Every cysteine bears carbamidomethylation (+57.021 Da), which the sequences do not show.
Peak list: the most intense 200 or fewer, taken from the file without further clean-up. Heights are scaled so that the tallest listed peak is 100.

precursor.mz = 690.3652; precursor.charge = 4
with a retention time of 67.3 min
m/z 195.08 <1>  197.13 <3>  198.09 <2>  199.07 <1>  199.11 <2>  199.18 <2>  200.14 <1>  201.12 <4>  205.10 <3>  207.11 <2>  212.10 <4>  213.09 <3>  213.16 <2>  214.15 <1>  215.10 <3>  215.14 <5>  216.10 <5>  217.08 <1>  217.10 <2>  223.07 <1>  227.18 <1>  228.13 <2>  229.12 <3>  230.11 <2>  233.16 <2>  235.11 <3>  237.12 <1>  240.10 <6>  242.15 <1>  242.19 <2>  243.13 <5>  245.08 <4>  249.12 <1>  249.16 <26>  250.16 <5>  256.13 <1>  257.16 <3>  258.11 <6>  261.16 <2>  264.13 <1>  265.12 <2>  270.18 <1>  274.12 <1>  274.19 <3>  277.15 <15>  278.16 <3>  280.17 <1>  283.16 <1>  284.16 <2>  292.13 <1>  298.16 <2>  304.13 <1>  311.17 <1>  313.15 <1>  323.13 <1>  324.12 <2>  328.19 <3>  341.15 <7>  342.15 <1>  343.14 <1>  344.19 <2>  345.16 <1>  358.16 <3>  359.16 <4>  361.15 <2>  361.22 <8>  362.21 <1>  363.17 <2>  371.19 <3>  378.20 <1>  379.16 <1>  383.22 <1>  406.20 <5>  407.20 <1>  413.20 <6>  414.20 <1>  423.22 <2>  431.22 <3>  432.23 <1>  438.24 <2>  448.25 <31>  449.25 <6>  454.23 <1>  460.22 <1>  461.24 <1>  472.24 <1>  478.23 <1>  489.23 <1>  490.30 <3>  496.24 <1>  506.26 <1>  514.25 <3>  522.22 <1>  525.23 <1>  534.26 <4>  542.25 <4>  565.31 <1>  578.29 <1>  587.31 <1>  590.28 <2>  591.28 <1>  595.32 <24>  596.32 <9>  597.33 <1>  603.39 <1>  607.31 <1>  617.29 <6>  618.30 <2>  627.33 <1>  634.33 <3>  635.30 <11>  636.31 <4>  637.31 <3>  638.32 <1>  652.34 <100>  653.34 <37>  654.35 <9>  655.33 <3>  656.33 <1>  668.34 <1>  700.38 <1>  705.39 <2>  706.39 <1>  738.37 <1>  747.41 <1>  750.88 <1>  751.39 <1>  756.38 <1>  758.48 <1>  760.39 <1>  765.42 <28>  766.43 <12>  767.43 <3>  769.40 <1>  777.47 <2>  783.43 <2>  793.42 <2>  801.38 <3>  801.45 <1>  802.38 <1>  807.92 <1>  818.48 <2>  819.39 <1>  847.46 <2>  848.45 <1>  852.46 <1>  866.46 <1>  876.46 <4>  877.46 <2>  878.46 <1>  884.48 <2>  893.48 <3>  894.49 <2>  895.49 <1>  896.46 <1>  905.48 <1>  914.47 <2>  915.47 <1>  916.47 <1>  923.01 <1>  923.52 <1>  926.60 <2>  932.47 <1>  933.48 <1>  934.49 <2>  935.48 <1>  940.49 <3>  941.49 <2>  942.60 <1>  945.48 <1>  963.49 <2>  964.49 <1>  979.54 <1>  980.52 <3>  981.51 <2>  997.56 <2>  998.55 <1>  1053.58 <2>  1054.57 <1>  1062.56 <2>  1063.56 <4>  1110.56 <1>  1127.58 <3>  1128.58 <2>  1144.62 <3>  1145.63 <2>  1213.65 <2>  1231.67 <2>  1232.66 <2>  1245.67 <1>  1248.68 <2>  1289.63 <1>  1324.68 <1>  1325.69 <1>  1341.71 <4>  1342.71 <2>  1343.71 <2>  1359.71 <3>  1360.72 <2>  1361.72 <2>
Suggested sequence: YLEQTPSIDELKTLFSQLGFSSVR
Probability: 0.99
Close rivals: n/a
Modifications: none; Theoretical neutral mass: 2757.4225 Da; Precursor mass error: +3.3 ppm; Share of listed intensity explained: 79%; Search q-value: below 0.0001; Organism: Aliivibrio salmonicida; Precursor neutral mass: 2757.432 Da; Residues the ladder does not order: Y1-L2, P6-S7, D9-L11, T13-L14, V23-R24
Fragment assignments: 652.34 -> y6, 653.34 -> y6 M+1, 448.25 -> y4, 765.42 -> y7, 249.16 -> a2, 595.32 -> y5, 277.15 -> b2, 766.43 -> y7 M+1, 635.30 -> b5, 596.32 -> y5 M+1, 654.35 -> y6 M+2, 361.22 -> y3, 341.15 -> internal-EQT-H2O, 258.11 -> internal-EQ, 240.10 -> internal-EQ-H2O, 617.29 -> b5-H2O, 413.20 -> internal-PSID, 449.25 -> y4 M+1, 216.10 -> internal-SQ, 215.14 -> internal-TL, 243.13 -> internal-LE, 406.20 -> b3, 250.16 -> a2 M+1, 636.31 -> b5 M+1, 201.12 -> internal-SI, 534.26 -> b4, 542.25 -> internal-PSIDE, 212.10 -> internal-QT-H2O, 245.08 -> internal-DE, 876.46 -> y8-NH3, 359.16 -> internal-EQT, 1341.71 -> y12, 257.16 -> y2-NH3, 197.13 -> internal-TL-H2O, 980.52 -> y9, 634.33 -> y6-H2O, 655.33 -> internal-PSIDEL, 893.48 -> y8, 801.38 -> b7-H2O, 274.19 -> y2, 205.10 -> internal-GF, 371.19 -> internal-LEQ, 229.12 -> internal-ID, 358.16 -> internal-IDE, 767.43 -> y7 M+2, 1127.58 -> y10, 235.11 -> internal-FS, 278.16 -> b2 M+1, 490.30 -> internal-KTLF, 431.22 -> y4-NH3, 637.31 -> b5 M+2, 230.11 -> internal-QT, 1342.71 -> y12 M+1, 207.11 -> internal-FS-CO, 914.47 -> b8-H2O, 344.19 -> y3-NH3, 894.49 -> y8 M+1, 198.09 -> internal-SQ-H2O, 233.16 -> internal-LF-CO, 217.10 -> internal-FS-H2O, 963.49 -> y9-NH3, 242.19 -> internal-LK, 618.30 -> b5-H2O M+1, 199.11 -> internal-TP, 981.51 -> y9 M+1, 877.46 -> y8-NH3 M+1, 363.17 -> internal-FSQ, 438.24 -> y8-H2O++, 261.16 -> internal-LF, 1343.71 -> y12 M+2, 1128.58 -> y10 M+1, 298.16 -> y5++, 597.33 -> y5 M+2, 819.39 -> b7, 933.48 -> b16++, 217.08 -> internal-DE-CO, 407.20 -> b3 M+1, 414.20 -> internal-PSID M+1, 292.13 -> internal-GFS, 656.33 -> internal-PSIDEL M+1, 916.47 -> b8-H2O M+2, 607.31 -> a5, 750.88 -> b13-H2O++, 1324.68 -> y12-NH3, 807.92 -> b14-NH3++, 578.29 -> y5-NH3, 378.20 -> a3, 345.16 -> internal-FSQ-H2O, 915.47 -> b8-H2O M+1, 802.38 -> b7-H2O M+1, 379.16 -> internal-GFSS, 383.22 -> y7++, 362.21 -> internal-TLF, 905.48 -> y16-NH3++, 274.12 -> internal-GFS-H2O, 1325.69 -> y12-NH3 M+1, 242.15 -> internal-QL, 878.46 -> y8-NH3 M+2, 1110.56 -> y10-NH3, 214.15 -> internal-QL-CO, 964.49 -> y9-NH3 M+1, 506.26 -> a4, 1289.63 -> b11, 342.15 -> internal-EQT-H2O M+1, 747.41 -> y7-H2O, 472.24 -> internal-LEQT, 932.47 -> b8, 895.49 -> y8 M+2, 432.23 -> y4-NH3 M+1, 638.32 -> b5 M+3

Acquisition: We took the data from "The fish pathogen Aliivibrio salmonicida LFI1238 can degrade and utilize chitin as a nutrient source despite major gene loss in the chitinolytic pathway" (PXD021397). Species of origin: Aliivibrio salmonicida LFI1238. The sample: strain: LFI1238; medium: minimal medium with 1% beta-chitin as sole carbon source; time: mid-exponential phase. The proteins had been digested by trypsin. The fragmentation method was HCD, and the measurements were made on Q Exactive.